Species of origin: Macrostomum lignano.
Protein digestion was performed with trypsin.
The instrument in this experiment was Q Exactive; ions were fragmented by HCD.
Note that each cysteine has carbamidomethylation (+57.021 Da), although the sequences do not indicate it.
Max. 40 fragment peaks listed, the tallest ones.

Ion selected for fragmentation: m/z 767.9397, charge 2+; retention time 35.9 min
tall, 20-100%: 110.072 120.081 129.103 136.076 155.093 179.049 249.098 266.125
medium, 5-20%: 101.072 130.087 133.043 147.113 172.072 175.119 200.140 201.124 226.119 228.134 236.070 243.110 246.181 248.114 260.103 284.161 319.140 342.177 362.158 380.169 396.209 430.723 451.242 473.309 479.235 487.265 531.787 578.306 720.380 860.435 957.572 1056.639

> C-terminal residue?
It is lysine (K).

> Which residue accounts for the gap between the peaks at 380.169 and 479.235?
Observed difference: 99.066. Matching residue: valine (V). Residue mass: 99.068.

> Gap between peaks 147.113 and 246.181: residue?
The separation is 99.068, consistent with valine (V) at residue mass 99.068.

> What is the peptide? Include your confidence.
HQNVVAAASIANIVK
Conf.: confident

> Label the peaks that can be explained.
- 101.072: imm Q
- 110.072: imm H
- 129.103: y1-H2O
- 130.087: y1-NH3
- 147.113: y1
- 200.140: internal NI-CO
- 201.124: internal SI
- 228.134: internal NI
- 243.110: internal QN
- 246.181: y2
- 248.114: b2-H2O
- 249.098: b2-NH3
- 266.125: b2
- 342.177: internal QNV
- 362.158: b3-H2O
- 380.169: b3
- 396.209: b8^2
- 430.723: b9-H2O^2
- 451.242: a4
- 473.309: y4
- 479.235: b4
- 487.265: b10-H2O^2
- 531.787: b11^2
- 578.306: b5
- 720.380: b7
- 860.435: b9-H2O
- 957.572: y10
- 1056.639: y11

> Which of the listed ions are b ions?
b2, b3, b4, b5, b7, b8 and b11.

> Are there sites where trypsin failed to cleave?
None were missed.

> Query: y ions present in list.
y1, y2, y4, y10 and y11.